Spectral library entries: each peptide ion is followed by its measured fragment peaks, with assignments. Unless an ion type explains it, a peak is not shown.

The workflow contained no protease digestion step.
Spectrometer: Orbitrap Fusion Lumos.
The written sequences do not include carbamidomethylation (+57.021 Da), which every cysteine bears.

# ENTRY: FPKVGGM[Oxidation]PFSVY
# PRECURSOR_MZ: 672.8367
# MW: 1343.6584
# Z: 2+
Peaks
mz[120.081]=188 imm. F
mz[136.075]=139 imm. Y
mz[159.112]=124 int SV-28
mz[182.081]=200 y1
mz[187.107]=117 int SV
mz[217.133]=326 a2
mz[226.154]=125 int PK
mz[245.128]=112 b2
mz[281.148]=149 y2
mz[314.148]=121 int PFS-18
mz[332.159]=107 int PFS
mz[472.290]=116 b4
mz[612.299]=116 y5
mz[669.370]=293 b7-64
mz[733.368]=1000 b7
mz[766.421]=73 b8-64
mz[802.430]=87 a8
mz[830.417]=229 b8
mz[913.493]=149 b9-64
mz[949.495]=821 a9
mz[977.486]=468 b9
mz[1000.521]=217 b10-64
mz[1036.537]=192 y10-64
mz[1046.509]=604 b10-18
mz[1064.520]=700 b10
mz[1099.592]=76 b11-64
mz[1135.594]=108 a11
mz[1163.589]=159 b11
mz[1197.596]=146 y11
mz[1344.661]=79 p
ID confidence: confident, 99%